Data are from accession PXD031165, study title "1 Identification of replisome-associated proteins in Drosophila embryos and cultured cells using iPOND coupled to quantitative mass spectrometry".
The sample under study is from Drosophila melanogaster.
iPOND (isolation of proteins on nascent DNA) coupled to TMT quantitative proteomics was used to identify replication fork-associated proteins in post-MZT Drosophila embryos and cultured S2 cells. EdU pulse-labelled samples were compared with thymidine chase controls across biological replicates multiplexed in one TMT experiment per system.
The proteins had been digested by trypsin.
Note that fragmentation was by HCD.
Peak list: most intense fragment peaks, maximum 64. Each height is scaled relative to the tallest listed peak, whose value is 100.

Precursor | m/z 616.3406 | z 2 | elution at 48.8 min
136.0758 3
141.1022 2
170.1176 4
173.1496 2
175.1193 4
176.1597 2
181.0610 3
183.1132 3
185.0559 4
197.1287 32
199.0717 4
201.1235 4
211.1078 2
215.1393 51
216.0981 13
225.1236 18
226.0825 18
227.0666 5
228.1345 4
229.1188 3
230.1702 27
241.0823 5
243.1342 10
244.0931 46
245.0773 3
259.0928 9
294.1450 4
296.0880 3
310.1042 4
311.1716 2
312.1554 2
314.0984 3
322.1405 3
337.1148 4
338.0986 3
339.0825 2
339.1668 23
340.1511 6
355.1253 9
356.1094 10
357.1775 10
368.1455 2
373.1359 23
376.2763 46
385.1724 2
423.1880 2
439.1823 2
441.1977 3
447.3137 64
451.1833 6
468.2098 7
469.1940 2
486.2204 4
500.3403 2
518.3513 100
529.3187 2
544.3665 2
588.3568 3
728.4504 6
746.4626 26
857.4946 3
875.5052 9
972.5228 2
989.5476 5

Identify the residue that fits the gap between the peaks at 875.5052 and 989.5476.
The distance between the peaks is 114.0424, which fits the residue mass of asparagine (N), 114.0429.

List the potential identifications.
EINEEVAAK[TMT6plex]
How sure: 99%

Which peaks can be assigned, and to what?
int(EV-CO) 201.12
int(EV-H2O) 211.11
a2 215.14
int(NE-CO) 216.10
b2-H2O 225.12
int(NE-H2O) 226.08
int(IN) 228.13
int(EV) 229.12
whole tag 230.17
int(EE-H2O) 241.08
b2 243.13
int(NE) 244.09
int(EE) 259.09
b3-H2O 339.17
b3-NH3 340.15
int(NEE-H2O) 355.13
b3 357.18
int(NEE) 373.14
y1 376.28
y2 447.31
b4-H2O 468.21
b4-NH3 469.19
b4 486.22
y3-H2O 500.34
y3 518.35
y5-H2O 728.45
y5 746.46
y6-H2O 857.49
y6 875.51
y7-NH3 972.52
y7 989.55